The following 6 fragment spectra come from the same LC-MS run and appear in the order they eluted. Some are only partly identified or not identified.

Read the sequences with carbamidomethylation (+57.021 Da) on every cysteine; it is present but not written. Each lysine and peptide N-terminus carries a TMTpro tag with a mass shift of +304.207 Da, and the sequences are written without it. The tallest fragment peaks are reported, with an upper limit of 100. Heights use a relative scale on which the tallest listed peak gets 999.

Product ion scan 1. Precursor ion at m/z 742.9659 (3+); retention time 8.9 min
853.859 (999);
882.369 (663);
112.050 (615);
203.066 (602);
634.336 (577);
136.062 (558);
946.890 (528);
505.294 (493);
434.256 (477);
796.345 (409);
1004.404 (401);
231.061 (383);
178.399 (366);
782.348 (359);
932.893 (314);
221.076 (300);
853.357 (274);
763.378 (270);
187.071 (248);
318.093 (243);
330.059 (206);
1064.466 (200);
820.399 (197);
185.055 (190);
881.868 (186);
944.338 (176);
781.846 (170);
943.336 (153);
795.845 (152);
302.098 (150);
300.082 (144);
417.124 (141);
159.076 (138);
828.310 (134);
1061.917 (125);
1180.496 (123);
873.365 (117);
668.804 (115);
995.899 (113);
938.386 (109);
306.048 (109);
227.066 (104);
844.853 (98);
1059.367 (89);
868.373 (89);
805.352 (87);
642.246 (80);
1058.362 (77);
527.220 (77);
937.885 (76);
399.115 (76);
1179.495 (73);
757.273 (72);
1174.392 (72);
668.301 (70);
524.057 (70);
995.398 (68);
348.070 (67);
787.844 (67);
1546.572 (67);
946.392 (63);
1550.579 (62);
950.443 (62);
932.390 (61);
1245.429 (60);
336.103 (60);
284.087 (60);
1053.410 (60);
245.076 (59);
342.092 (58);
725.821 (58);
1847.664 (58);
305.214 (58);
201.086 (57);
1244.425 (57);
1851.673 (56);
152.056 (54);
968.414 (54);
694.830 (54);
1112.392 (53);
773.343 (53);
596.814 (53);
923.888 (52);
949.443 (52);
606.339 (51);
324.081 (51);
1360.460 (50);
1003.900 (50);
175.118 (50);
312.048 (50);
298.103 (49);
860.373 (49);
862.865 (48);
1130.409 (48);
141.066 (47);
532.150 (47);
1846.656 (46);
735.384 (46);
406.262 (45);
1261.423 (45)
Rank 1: EAEEGEDDRDSAN(-nh3)GEDDS
Assignment confidence: doubtful
Fragment ions:
mz,ion
221.076,y2
336.103,y3
434.256,b1
505.294,b2
634.336,b3
763.378,b4
820.399,b5
949.443,b6
1064.466,b7
1179.495,b8
668.301,b9++
725.821,b10++
853.357,b13++
881.868,b14++
946.392,b15++
1003.900,b16++
203.066,y2-H2O
318.093,y3-H2O
795.845,b12-H2O++
937.885,b15-NH3++
995.398,b16-NH3++
406.262,a1
606.339,a3
735.384,a4
284.087,internal-N(-nh3)GE
302.098,internal-GED
399.115,internal-N(-nh3)GED
417.124,internal-GEDD
305.214,cleaved tag
938.386,b15-NH3++ iso1
950.443,b6 iso1
995.899,b16-NH3++ iso1

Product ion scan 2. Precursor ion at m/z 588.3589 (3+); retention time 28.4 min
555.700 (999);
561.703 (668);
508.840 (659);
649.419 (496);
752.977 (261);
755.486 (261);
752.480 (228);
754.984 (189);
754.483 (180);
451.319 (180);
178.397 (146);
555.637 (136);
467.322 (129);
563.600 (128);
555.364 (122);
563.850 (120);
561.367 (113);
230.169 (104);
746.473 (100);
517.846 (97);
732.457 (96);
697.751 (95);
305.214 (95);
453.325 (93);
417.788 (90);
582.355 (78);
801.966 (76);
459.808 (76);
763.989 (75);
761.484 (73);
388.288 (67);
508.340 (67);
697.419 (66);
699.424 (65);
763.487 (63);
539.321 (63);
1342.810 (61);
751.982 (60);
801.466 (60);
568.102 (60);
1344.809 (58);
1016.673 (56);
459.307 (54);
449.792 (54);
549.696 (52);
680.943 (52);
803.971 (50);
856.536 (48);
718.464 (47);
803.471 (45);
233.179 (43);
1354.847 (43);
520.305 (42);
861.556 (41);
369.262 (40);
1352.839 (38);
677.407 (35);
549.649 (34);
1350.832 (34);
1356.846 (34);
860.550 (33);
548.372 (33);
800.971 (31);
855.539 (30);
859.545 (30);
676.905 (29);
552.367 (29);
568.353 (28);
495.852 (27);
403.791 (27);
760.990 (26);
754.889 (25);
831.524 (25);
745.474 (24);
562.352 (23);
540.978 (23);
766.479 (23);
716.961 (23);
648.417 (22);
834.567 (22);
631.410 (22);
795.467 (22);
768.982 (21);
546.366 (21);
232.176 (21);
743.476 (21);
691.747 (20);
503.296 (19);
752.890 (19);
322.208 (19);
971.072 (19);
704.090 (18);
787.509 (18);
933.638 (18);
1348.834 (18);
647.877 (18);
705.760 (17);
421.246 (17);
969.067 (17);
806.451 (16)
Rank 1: KPT(ph)PPTK at M+2
Assignment confidence: leaning
Also possible: PKVT(ph)PTK - doubtful
More than one peptide fits the precursor and some of the fragments.
Fragment ions under the best match:
mz,ion
451.319,y1
552.367,y2
649.419,y3
746.473,y4
369.262,b1++
834.567,b2
417.788,b2++
631.410,y3-H2O
459.307,b3-H3PO4++
305.214,cleaved tag
459.808,b3-H3PO4++ iso1

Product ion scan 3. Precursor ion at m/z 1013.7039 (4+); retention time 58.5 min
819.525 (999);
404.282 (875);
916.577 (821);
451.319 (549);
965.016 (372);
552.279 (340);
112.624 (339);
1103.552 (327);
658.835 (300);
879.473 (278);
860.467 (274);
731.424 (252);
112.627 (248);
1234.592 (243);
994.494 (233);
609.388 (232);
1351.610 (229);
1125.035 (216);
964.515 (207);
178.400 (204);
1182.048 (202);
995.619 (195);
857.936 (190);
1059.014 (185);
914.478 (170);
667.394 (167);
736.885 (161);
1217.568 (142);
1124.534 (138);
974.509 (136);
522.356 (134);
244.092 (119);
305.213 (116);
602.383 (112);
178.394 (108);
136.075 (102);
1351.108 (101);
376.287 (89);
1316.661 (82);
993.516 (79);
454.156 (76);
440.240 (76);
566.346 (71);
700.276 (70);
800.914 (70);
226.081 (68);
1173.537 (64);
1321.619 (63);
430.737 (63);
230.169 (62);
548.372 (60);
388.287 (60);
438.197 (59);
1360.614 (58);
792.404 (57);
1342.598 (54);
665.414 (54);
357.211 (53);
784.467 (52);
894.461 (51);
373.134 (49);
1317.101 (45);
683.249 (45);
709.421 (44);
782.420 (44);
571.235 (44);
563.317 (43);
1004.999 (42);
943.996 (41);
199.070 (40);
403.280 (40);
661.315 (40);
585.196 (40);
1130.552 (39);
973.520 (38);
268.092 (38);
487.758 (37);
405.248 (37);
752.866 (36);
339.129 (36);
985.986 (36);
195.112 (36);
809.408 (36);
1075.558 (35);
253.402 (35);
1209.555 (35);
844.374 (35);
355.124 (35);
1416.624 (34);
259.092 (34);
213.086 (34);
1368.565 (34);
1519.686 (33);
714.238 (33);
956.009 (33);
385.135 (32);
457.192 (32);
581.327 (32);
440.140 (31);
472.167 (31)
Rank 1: VPTEENEMSS(ph)EADMECLNQRPPENPDTDK at M+1
Assignment confidence: fairly confident
Chemical formula: C150[13C]14H263N40[15N]4O66PS3 | Explained intensity: 51% | Bonds covered: 24 of 28 | Organism: Homo sapiens
Fragment ions:
mz,ion
451.319,y1
566.346,y2
667.394,y3
782.420,y4
879.473,y5
440.240,y5++
993.516,y6
1316.661,y9
658.835,y9++
736.885,y10++
800.914,y11++
857.936,y12++
914.478,y13++
994.494,y14++
1059.014,y15++
1124.534,y16++
1182.048,y17++
1217.568,y18++
404.282,b1
602.383,b3
731.424,b4
860.467,b5
974.509,b6
1103.552,b7
1234.592,b8
1321.619,b9
792.404,y11-NH3++
985.986,y14-NH3++
1173.537,y17-NH3++
1519.686,b11-H3PO4
376.287,a1
1075.558,a7
195.112,internal-PP
213.086,internal-PD
226.081,internal-EN-H2O
244.092,internal-EN
259.092,internal-EE
355.124,internal-EEN-H2O
373.134,internal-EEN
438.197,internal-PPEN
457.192,internal-PTEE
571.235,internal-PTEEN
700.276,internal-PTEENE
305.213,cleaved tag
1125.035,y16++ iso1

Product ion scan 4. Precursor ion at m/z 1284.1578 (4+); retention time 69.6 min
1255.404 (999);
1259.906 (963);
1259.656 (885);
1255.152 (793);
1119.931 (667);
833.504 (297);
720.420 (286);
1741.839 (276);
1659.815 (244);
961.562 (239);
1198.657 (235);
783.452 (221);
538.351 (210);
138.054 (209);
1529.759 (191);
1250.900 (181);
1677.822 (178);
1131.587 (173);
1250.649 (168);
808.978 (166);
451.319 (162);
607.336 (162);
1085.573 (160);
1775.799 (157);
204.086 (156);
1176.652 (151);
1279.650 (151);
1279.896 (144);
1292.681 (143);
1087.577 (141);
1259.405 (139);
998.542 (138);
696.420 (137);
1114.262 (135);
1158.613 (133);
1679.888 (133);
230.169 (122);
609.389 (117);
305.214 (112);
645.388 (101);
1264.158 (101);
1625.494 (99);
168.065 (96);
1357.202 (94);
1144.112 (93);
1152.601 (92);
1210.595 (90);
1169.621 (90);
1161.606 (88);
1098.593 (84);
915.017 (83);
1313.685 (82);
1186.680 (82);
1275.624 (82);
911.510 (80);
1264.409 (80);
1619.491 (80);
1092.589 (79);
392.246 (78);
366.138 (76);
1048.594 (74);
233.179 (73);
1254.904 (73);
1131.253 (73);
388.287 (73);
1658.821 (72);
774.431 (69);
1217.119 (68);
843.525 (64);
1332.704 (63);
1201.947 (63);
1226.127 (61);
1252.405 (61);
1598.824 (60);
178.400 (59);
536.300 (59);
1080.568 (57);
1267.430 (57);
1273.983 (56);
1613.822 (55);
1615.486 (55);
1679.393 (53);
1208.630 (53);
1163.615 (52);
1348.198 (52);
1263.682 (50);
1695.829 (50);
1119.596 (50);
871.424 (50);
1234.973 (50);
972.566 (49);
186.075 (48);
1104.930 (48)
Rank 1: SGSALLQSQSS(ph)TEDPKDEPAELKPDSEDLSSQSSASK at M+1
Assignment confidence: leaning
Also possible: SGSALLQSQSST(ph)EDPKDEPAELKPDSEDLSSQSSASK at M+1 - doubtful; SGSALLQSQS(ph)STEDPKDEPAELKPDSEDLSSQSSASK at M+1 - doubtful
These differ only in where the modification sits.
Organism: Homo sapiens
Fragment ions under the best match:
mz,ion
451.319,y1
538.351,y2
609.389,y3
696.420,y4
783.452,y5
911.510,y6
998.542,y7
1085.573,y8
1198.657,y9
1313.685,y10
1529.759,y12
1741.839,y14
871.424,y14++
1087.577,y15++
1144.112,y16++
1208.630,y17++
1292.681,y19++
1357.202,y20++
1679.393,y23++
1119.931,y23+++
1234.973,y26+++
392.246,b1
536.300,b3
607.336,b4
720.420,b5
833.504,b6
961.562,b7
1048.594,b8
1176.652,b9
1263.682,b10
1775.799,b14
1210.595,b17++
1131.253,b23+++
1201.947,b25+++
1348.198,y20-H2O++
1332.704,b11-H3PO4
1677.822,b14-H3PO4
1161.606,b17-H3PO4++
1226.127,b18-H3PO4++
1259.405,p-H3PO4++++
1279.650,p-NH3++++
645.388,internal-DPK
774.431,internal-EDPK
843.525,internal-PAELK
305.214,cleaved tag
1131.587,b23+++ iso1
1259.656,p-H3PO4++++ iso1
1259.906,p-H3PO4++++ iso2
1279.896,p-NH3++++ iso1
1679.888,y23++ iso1

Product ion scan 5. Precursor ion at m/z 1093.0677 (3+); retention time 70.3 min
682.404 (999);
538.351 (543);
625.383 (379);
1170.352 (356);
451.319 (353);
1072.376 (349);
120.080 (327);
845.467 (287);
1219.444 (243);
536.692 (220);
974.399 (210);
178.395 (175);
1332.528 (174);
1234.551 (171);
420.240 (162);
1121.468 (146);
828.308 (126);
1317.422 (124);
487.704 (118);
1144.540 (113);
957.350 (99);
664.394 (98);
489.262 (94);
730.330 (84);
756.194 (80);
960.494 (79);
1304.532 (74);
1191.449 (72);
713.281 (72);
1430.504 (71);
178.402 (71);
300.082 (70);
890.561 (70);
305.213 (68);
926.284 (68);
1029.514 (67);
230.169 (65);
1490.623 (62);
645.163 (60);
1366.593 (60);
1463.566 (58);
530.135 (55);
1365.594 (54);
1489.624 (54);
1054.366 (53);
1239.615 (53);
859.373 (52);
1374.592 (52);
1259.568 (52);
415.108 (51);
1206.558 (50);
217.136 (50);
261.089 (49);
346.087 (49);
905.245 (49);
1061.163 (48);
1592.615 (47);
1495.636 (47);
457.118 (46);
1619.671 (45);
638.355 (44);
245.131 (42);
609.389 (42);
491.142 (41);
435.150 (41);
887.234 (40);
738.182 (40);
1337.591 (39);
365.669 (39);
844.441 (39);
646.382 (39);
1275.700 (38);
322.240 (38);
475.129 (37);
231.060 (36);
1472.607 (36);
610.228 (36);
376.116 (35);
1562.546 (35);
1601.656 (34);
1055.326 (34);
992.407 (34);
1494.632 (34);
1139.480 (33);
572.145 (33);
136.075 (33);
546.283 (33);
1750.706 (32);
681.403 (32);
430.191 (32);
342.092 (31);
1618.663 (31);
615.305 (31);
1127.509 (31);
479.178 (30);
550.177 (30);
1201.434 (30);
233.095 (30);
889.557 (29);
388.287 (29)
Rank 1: DS(ph)GS(ph)DEDFLMEDDDDS(ph)DYGSSK
Assignment confidence: confident
Chemical formula: C112[13C]14H190N25[15N]4O64P3S | Explained intensity: 65% | Bonds covered: 12 of 21 | Organism: Homo sapiens
Fragment ions:
mz,ion
451.319,y1
538.351,y2
625.383,y3
682.404,y4
845.467,y5
960.494,y6
420.240,b1
926.284,b5
1055.326,b6
1170.352,b7
1317.422,b8
1430.504,b9
664.394,y4-H2O
1029.514,y7-H3PO4
1144.540,y8-H3PO4
1259.568,y9-H3PO4
1374.592,y10-H3PO4
1489.624,y11-H3PO4
1618.663,y12-H3PO4
489.262,b2-H3PO4
546.283,b3-H3PO4
713.281,b4-H3PO4
828.308,b5-H3PO4
957.350,b6-H3PO4
1072.376,b7-H3PO4
1219.444,b8-H3PO4
1332.528,b9-H3PO4
1463.566,b10-H3PO4
1592.615,b11-H3PO4
217.136,internal-LM-CO
231.060,internal-DD
233.095,internal-ME-CO
245.131,internal-LM
261.089,internal-ME
346.087,internal-DDD
376.116,internal-MED
475.129,internal-EDDD
491.142,internal-MEDD
120.080,imm. F
136.075,imm. Y
305.213,cleaved tag
1490.623,y11-H3PO4 iso1
1619.671,y12-H3PO4 iso1

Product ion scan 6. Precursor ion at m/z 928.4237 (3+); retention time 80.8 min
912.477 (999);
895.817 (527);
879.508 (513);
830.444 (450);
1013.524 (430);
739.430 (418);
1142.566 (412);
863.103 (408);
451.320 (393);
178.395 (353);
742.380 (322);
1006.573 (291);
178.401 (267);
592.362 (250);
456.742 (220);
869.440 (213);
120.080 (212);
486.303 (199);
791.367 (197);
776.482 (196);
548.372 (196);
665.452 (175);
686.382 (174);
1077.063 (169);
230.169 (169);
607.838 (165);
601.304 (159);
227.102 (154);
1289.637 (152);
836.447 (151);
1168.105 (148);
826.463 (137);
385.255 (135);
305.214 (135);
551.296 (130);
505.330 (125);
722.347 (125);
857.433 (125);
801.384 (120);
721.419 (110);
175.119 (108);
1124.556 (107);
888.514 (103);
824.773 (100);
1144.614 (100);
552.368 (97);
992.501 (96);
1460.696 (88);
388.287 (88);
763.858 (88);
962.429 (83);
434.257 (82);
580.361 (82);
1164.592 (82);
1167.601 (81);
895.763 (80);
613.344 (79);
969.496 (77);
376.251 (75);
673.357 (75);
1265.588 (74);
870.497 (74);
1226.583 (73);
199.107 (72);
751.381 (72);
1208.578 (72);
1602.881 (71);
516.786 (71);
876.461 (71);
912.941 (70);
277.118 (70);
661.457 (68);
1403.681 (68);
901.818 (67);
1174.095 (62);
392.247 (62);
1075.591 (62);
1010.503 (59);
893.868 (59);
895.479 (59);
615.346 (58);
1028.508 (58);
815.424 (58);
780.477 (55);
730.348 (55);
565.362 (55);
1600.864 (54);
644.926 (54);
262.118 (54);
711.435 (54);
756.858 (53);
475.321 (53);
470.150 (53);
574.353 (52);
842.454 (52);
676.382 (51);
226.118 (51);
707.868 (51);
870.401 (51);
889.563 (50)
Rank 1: ELEAERS(ph)LMS(ph)S(ph)PEDLTK
Assignment confidence: fairly confident
Chemical formula: C96[13C]14H188N23[15N]4O47P3S | Explained intensity: 15% | Bonds covered: 10 of 16 | Organism: Homo sapiens
Fragment ions:
mz,ion
451.320,y1
552.368,y2
665.452,y3
780.477,y4
1006.573,y6
434.257,b1
676.382,b3
876.461,b5
516.786,b6++
722.347,b9++
1075.591,y7-H3PO4
551.296,b7-H3PO4++
607.838,b8-H3PO4++
673.357,b9-H3PO4++
756.858,b10-H3PO4++
895.763,p-H3PO4+++
305.214,cleaved tag

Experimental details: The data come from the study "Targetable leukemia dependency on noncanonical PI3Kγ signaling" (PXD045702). The specimen is from Homo sapiens. Sample details: extract: phosphopeptide enrichment (Fe-NTA). Digestion was done with trypsin. Fragmentation: HCD; instrument: Orbitrap Fusion Lumos.